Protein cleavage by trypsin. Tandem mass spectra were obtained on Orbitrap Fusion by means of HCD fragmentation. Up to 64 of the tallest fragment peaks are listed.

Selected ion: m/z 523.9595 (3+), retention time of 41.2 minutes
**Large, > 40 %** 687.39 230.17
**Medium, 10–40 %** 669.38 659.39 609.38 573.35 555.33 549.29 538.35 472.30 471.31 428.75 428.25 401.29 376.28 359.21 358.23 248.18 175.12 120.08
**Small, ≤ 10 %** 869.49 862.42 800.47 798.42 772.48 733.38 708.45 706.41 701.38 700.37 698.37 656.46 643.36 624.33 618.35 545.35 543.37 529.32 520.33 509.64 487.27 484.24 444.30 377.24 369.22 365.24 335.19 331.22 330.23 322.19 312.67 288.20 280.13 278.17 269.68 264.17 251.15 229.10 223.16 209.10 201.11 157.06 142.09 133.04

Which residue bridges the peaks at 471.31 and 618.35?
For a gap of 147.04, the match is methionine (M) with oxidation, with residue mass 147.04.

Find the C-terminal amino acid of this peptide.
The residue is arginine (R).

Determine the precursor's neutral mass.
1568.857 Da, from (m/z − 1.00728) × 3.

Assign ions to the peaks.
[(175.12, "y1"), (288.20, "y2"), (401.29, "y3"), (538.35, "y4"), (269.68, "y4++"), (609.38, "y5"), (708.45, "y6"), (358.23, "b1"), (471.31, "b2"), (618.35, "b3"), (733.38, "b4"), (862.42, "b5"), (669.38, "b4-CH4SO"), (798.42, "b5-CH4SO"), (330.23, "a1"), (230.17, "cleaved tag")]

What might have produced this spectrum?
{"[TMT6plex]-QLM[Oxidation]DEVAHLLR": "99%"}